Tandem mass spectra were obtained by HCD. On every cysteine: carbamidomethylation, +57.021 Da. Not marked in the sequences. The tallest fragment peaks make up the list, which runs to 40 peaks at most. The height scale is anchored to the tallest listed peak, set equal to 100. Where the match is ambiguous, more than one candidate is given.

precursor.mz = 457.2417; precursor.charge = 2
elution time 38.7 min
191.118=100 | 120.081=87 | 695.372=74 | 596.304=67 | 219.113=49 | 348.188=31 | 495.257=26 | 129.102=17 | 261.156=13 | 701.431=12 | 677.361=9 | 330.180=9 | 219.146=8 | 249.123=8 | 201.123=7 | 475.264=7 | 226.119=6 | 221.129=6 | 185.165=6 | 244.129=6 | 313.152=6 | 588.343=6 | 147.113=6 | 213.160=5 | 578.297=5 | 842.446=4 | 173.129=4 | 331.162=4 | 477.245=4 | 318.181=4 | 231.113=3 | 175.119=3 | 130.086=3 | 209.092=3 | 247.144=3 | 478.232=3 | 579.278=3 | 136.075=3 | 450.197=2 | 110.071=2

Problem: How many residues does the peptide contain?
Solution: The peptide is 8 residues long.

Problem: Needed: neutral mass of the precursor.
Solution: 912.469 Da, i.e. (m/z − 1.00728) × 2.

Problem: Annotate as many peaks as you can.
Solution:
m/z 147.113: y1
m/z 261.156: y2
m/z 348.188: y3
m/z 495.257: y4
m/z 596.304: y5
m/z 695.372: y6
m/z 842.446: y7
m/z 219.113: b2
m/z 318.181: b3
m/z 129.102: y1-H2O
m/z 130.086: y1-NH3
m/z 244.129: y2-NH3
m/z 330.180: y3-H2O
m/z 331.162: y3-NH3
m/z 477.245: y4-H2O
m/z 478.232: y4-NH3
m/z 578.297: y5-H2O
m/z 579.278: y5-NH3
m/z 677.361: y6-H2O
m/z 191.118: a2
m/z 173.129: internal VT-CO
m/z 201.123: internal VT
m/z 221.129: internal TF-CO
m/z 231.113: internal TF-H2O
m/z 247.144: internal FV
m/z 249.123: internal TF
m/z 450.197: internal TFSN
m/z 120.081: immonium F

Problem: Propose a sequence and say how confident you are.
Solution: AFVTFSNK
Conf.: confident
Not ruled out: none

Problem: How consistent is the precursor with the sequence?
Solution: The m/z should be 457.2425 in theory, so the error is -1.8 ppm.